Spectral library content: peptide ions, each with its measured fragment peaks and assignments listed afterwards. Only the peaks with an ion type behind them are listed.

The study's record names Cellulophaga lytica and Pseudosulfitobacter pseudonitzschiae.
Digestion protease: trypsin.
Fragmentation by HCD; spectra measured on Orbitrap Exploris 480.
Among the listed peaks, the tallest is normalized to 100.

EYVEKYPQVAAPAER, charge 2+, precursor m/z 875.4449
175.120	4	y1
229.119	3	int(VE)
240.135	13	int(AAP)
258.144	7	int(EK)
265.119	7	a2
275.104	2	b2-H2O
293.113	16	b2
357.213	3	int(VEK)
374.170	7	b3-H2O
392.182	10	b3
421.209	3	int(EKY)
469.758	4	y9 2+
472.252	10	y4
493.231	2	a4
503.211	2	b4-H2O
520.278	4	int(YVEK)
521.224	7	b4
551.289	2	y10 2+
614.327	10	y6
649.319	4	b5
679.859	5	y12 2+
713.402	5	y7
729.394	4	y13 2+
784.390	5	a6
794.373	13	b6-H2O
812.384	25	b6
841.458	4	y8
866.442	8	precursor-H2O 2+
866.941	11	precursor-NH3 2+
938.507	100	y9
1101.570	37	y10
1229.670	8	y11
1358.701	6	y12
Reliability: very high, 99%